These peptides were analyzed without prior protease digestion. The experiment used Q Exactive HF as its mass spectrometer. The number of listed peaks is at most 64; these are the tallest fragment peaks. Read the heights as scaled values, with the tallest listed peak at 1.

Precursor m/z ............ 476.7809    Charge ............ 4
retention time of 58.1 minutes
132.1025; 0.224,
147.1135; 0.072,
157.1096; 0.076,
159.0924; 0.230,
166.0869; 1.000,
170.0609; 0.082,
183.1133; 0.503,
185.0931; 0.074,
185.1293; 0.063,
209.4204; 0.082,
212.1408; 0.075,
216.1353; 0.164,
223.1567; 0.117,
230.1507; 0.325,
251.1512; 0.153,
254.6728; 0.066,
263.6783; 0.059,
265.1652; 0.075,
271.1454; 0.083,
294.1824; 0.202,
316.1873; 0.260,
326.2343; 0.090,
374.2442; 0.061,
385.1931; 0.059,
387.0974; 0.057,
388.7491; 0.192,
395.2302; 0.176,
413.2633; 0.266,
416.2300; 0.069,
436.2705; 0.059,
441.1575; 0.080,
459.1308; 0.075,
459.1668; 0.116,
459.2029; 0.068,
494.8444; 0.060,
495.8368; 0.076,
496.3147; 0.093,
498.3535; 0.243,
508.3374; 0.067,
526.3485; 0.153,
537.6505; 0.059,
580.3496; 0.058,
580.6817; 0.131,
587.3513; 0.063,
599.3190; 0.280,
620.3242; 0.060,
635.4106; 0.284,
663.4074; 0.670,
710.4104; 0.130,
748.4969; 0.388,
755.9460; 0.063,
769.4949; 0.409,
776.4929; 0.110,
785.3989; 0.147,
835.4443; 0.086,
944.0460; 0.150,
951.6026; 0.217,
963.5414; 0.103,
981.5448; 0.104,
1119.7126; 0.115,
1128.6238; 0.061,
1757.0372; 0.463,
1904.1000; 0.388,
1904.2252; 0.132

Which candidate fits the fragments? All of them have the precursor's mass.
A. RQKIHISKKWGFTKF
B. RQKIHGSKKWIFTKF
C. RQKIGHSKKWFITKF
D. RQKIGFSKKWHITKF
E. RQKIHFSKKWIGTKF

Result: A, RQKIHISKKWGFTKF.

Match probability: 0.99
Ions assigned: Imm-W at 159.0924 | y1 at 166.0869 | b4-H2O(2+) at 254.6728 | b4(2+) at 263.6783 | y2 at 294.1824 | b6(2+) at 388.7491 | y3 at 395.2302 | b3 at 413.2633 | b8(2+) at 496.3147 | a4 at 498.3535 | b4-H2O at 508.3374 | b4 at 526.3485 | b13(3+) at 537.6505 | b14(3+) at 580.3496 | y5 at 599.3190 | a5 at 635.4106 | b5 at 663.4074 | a6 at 748.4969 | b6 at 776.4929 | y6 at 785.3989 | b9 at 1119.7126 | y9 at 1128.6238 | prec at 1904.1000